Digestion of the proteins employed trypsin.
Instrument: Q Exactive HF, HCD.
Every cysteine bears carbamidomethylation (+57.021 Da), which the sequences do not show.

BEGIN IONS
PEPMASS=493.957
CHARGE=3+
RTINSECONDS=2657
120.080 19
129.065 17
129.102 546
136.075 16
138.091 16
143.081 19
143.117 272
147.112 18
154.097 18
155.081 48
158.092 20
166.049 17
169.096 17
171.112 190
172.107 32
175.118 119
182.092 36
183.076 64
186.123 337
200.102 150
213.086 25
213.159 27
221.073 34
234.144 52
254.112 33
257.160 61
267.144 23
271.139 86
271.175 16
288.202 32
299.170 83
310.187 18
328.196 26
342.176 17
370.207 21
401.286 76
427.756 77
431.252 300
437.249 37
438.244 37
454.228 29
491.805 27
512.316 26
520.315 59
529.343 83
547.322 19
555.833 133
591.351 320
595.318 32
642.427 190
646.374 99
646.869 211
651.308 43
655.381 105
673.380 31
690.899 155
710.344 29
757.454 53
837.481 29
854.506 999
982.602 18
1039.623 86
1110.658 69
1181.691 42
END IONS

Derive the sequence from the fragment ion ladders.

Precursor (3+) at m/z 493.957: neutral mass 1478.849 Da.

The y series goes from the C-terminus, and its starting value is water plus a proton (19.018):
y1 175.118: +156.100 = R
y2 288.202: +113.084 = L/I
y3 401.286: +113.084 = L/I
y4 529.343: +128.057 = Q
y5 642.427: +113.084 = L/I
y6 757.454: +115.027 = D
y7 854.506: +97.052 = P
y8 982.602: +128.096 = K
y9 1039.623: +57.021 = G
y10 1110.658: +71.035 = A
y11 1181.691: +71.033 = A
Gap between the last y ion and the whole peptide (MH+): 298.17 = a gap, left open

b ladder from the N-terminus, baseline proton = 1.007:
b2 171.112: +170.105 = possibly A + V, or G + L/I (order not shown)
b3 299.170: +128.058 = Q
b4 370.207: +71.037 = A

Combined: <170.105>QAAGKPDLQLLR. These steps give only the mass of each gap. L is written for L/I.

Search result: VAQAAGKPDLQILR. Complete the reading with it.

VA accounts for the 170.105 gap (calc. 170.106).
Total: 1478.857 Da calculated, 1478.849 Da from the precursor.

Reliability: secure
Peak labels:
175.12	y(1)
288.20	y(2)
401.29	y(3)
529.34	y(4)
642.43	y(5)
757.45	y(6)
854.51	y(7)
427.76	y(7) 2+
982.60	y(8)
491.81	y(8) 2+
1039.62	y(9)
520.32	y(9) 2+
1110.66	y(10)
555.83	y(10) 2+
1181.69	y(11)
591.35	y(11) 2+
655.38	y(12) 2+
690.90	y(13) 2+
171.11	b(2)
299.17	b(3)
370.21	b(4)
158.09	y(1)-NH3
512.32	y(4)-NH3
837.48	y(7)-NH3
547.32	y(10)-NH3 2+
646.37	y(12)-H2O 2+
646.87	y(12)-NH3 2+
143.12	a(2)
271.18	a(3)
129.07	internal AG
143.08	internal AA
172.11	internal AQ-CO
186.12	internal GK
200.10	internal AQ
213.09	internal PD
257.16	internal AGK
271.14	internal AQA
328.20	internal AAGK
342.18	internal AQAA
454.23	internal PDLQ